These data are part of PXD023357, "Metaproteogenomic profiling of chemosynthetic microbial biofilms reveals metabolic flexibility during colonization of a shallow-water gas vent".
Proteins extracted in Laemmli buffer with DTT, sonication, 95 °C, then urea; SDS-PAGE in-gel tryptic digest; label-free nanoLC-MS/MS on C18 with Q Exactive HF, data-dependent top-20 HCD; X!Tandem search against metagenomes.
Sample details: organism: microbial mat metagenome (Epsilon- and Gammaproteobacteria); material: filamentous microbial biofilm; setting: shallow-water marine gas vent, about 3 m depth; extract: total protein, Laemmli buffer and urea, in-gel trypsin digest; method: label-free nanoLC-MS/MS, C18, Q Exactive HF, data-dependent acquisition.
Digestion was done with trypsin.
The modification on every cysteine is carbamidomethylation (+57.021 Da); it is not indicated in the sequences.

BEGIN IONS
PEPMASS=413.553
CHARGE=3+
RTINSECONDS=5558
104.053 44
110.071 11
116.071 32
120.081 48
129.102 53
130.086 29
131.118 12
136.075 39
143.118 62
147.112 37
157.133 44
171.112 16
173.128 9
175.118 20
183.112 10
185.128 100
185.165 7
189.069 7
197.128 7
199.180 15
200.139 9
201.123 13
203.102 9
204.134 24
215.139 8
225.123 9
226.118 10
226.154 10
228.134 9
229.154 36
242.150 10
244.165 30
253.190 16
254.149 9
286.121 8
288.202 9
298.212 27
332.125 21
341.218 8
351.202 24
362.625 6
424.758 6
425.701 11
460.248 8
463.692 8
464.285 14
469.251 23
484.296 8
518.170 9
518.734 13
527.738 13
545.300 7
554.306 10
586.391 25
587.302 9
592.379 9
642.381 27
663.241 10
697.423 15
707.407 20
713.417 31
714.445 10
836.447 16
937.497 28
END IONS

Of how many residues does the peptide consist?
11 residues long.

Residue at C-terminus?
Lysine (K).

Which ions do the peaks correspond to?
147.112: y1
204.134: y2
351.202: y3
464.285: y4
592.379: y5
707.407: y6
836.447: y7
937.497: y8
469.251: y8++
554.306: y10++
189.069: b2
129.102: y1-H2O
130.086: y1-NH3
460.248: y8-H2O++
545.300: y10-H2O++
104.053: M immonium
120.081: F immonium

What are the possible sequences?
MGLTEDKLFGK (secure, 99%)